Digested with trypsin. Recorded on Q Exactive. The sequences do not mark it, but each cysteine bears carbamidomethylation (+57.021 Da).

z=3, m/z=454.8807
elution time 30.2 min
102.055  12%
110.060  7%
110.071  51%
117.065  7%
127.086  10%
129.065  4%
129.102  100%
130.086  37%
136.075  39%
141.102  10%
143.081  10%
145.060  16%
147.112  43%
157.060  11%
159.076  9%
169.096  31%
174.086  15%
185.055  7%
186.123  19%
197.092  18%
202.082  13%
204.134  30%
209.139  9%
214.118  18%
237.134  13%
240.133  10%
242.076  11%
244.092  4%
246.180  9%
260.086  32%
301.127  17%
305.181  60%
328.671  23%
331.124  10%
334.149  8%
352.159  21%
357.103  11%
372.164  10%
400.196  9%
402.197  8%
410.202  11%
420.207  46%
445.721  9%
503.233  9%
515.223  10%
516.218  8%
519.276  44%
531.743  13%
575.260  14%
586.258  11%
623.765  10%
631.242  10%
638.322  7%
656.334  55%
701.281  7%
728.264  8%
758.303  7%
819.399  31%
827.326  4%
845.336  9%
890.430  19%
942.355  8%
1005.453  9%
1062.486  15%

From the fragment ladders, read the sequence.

From precursor m/z 454.8807 and charge 3+, the neutral mass comes to 1361.620 Da.

The y series is read from the C-terminus and starts from water plus a proton (19.018):
y1 147.112: +128.094 = K
y2 204.134: +57.022 = G
y3 305.181: +101.047 = T
y4 420.207: +115.026 = D
y5 519.276: +99.069 = V
y6 656.334: +137.058 = H
y7 819.399: +163.065 = Y
y8 890.430: +71.031 = A
y9 1005.453: +115.023 = D
y10 1062.486: +57.033 = G
From the end of the y ladder to the whole peptide (MH+): 300.14 = possibly H + Y, or N + W (order not shown)

Reading, N- to C-terminus: (300.14 Da)GDAYHVDTGK (unresolved stretches are given as masses).

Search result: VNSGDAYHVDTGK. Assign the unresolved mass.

VNS weighs 300.143, for the gap of 300.14.
The peptide's calculated mass is 1361.621 Da.

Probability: 99%
Annotation: y1 = 147.112, y2 = 204.134, y3 = 305.181, y4 = 420.207, y5 = 519.276, y6 = 656.334, y6^2 = 328.671, y7 = 819.399, y7^2 = 410.202, y8 = 890.430, y8^2 = 445.721, y9 = 1005.453, y9^2 = 503.233, y10 = 1062.486, y10^2 = 531.743, y11^2 = 575.260, b2 = 214.118, y1-18 = 129.102, y1-17 = 130.086, y4-18 = 402.197, y6-18 = 638.322, y12-17^2 = 623.765, b2-17 = 197.092, b8-17 = 827.326, a2 = 186.123, internal-SG-28 = 117.065, internal-SG = 145.060, internal-TG = 159.076, internal-NS-28 = 174.086, internal-NS = 202.082, internal-HV-28 = 209.139, internal-HV = 237.134, internal-SGD-18 = 242.076, internal-GDA = 244.092, internal-SGD = 260.086, internal-YH = 301.127, internal-SGDA = 331.124, internal-HVD = 352.159, internal-AYH = 372.164, internal-YHV = 400.196, internal-YHVD = 515.223, imm(H) = 110.071, imm(Y) = 136.075